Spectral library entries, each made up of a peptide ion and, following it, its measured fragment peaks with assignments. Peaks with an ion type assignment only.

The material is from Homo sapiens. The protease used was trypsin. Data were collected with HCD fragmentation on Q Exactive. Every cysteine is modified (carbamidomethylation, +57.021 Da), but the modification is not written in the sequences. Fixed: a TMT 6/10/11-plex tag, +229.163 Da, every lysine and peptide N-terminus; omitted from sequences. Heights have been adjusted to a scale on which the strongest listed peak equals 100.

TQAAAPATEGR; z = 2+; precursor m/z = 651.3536
158.092	21	y1-NH3
169.097	10	AP internal
175.119	43	y1
215.114	22	y2-NH3
230.170	85	cleaved tag
232.140	74	y2
271.142	9	QAA internal
303.223	14	a1
331.218	39	b1
459.277	23	b2
530.313	55	b3
601.351	100	b4
630.319	19	y6
644.395	10	a5
672.388	99	b5
772.393	19	y8
843.432	18	y9
Confidence in the match: secure

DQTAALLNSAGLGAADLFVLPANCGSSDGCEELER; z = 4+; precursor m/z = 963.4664
120.081	13	F immonium
169.098	5	PA internal
175.119	14	y1
202.083	6	NS internal
228.135	4	LN internal
230.171	8	cleaved tag
261.160	7	LF internal
283.141	8	PAN internal
315.130	7	GAAD internal
330.141	4	NSAG internal
376.188	7	DLF internal
417.246	9	y3
546.290	9	y4
574.306	7	b3
645.342	35	b4
716.379	100	b5
829.464	90	b6
840.837	7	y15^2
892.384	41	y7
942.548	31	b7
1007.411	6	y8
1056.591	11	b8
1094.445	11	y9
1143.621	7	b9
1214.661	8	b10
1238.493	12	y11
1271.681	11	b11
1398.526	12	y12
1512.575	11	y13
1583.604	7	y14
1663.643	10	y15-NH3
1680.664	53	y15
1793.745	7	y16
Confidence in the match: secure